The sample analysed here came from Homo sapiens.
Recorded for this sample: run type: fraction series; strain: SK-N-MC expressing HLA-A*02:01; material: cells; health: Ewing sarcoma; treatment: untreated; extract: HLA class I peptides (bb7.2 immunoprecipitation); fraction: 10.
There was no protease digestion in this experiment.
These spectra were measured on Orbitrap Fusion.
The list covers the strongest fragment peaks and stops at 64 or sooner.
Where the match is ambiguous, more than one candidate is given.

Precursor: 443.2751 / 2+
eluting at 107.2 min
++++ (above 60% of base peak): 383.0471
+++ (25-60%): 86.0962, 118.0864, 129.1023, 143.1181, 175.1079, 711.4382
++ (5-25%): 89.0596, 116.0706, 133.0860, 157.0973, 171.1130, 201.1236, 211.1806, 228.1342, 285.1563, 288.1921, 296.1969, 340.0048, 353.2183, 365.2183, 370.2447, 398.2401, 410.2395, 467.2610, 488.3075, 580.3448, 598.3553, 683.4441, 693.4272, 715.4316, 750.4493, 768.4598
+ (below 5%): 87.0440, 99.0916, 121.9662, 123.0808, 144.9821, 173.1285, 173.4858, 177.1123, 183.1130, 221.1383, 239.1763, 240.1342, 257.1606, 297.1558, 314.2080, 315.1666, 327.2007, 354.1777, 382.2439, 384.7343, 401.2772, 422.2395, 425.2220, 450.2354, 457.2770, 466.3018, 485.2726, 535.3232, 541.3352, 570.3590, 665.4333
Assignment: GLGGLSLLGV 99%
PTMs: none
Mass error: +2.9 ppm
Matched intensity: 62%
Observed mass: 884.536 Da
Order not shown by the fragments: G1-L2
Ion assignments: 118.0864 (y1 +V), 175.1079 (y2 +G), 288.1921 (y3 +L), 401.2772 (y4 +L), 488.3075 (y5 +S), 715.4316 (y8 +GGL), 171.1130 (b2 +GL), 228.1342 (b3 +G), 285.1563 (b4 +G), 398.2401 (b5 +L), 485.2726 (b6 +S), 598.3553 (b7 +L), 711.4382 (b8 +L), 768.4598 (b9 +G), 157.0973 (y2-H2O), 467.2610 (b6-H2O), 580.3448 (b7-H2O), 693.4272 (b8-H2O), 750.4493 (b9-H2O), 143.1181 (a2), 257.1606 (a4), 370.2447 (a5), 457.2770 (a6), 570.3590 (a7), 683.4441 (a8), 173.1285 (int. LS-CO), 183.1130 (int. LS-H2O), 201.1236 (int. LS), 296.1969 (int. LSL-H2O), 314.2080 (int. LSL), 315.1666 (int. GGLS), 86.0962 (imm. L/I)